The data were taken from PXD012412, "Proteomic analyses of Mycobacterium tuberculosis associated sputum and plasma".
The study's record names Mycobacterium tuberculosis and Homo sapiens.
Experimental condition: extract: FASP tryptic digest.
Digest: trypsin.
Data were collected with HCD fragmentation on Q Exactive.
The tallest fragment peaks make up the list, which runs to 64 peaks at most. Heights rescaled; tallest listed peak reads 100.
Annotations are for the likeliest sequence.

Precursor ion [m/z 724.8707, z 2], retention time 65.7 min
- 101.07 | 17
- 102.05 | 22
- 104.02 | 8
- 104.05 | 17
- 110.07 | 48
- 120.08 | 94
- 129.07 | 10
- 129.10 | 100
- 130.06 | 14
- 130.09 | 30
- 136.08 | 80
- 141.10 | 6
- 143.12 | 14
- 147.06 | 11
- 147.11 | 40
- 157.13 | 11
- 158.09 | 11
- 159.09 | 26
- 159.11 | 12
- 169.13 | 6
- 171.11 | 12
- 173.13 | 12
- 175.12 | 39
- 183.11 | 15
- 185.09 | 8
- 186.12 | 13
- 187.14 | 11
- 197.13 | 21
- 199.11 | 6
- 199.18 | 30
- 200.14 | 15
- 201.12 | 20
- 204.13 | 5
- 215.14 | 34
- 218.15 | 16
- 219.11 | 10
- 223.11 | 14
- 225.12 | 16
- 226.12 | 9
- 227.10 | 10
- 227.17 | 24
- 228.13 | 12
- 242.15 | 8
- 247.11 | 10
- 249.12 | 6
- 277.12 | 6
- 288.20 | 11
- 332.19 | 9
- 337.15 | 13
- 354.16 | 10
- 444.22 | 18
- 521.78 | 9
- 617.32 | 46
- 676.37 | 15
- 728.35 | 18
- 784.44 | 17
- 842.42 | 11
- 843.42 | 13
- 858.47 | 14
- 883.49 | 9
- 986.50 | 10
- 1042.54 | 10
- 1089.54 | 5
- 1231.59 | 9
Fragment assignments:
129.10 y1-18
147.11 y1
130.09 y1-17
201.12 y2-17
444.22 b4
104.05 imm M
784.44 b7
218.15 y2
200.14 y2-18
986.50 b9
1231.59 b11
332.19 y3
883.49 b8
Proposed sequence: ARTDLLNVCMNAK
Confidence: near certain
Elemental formula: C59H105N19O19S2 | Calculated mass: 1447.7276 Da | Precursor mass error: -0.5 ppm | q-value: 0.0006 | Protein: Folate receptor gamma (FOLR3, P41439) | Protein positions: 29-41 | Taxon: Homo sapiens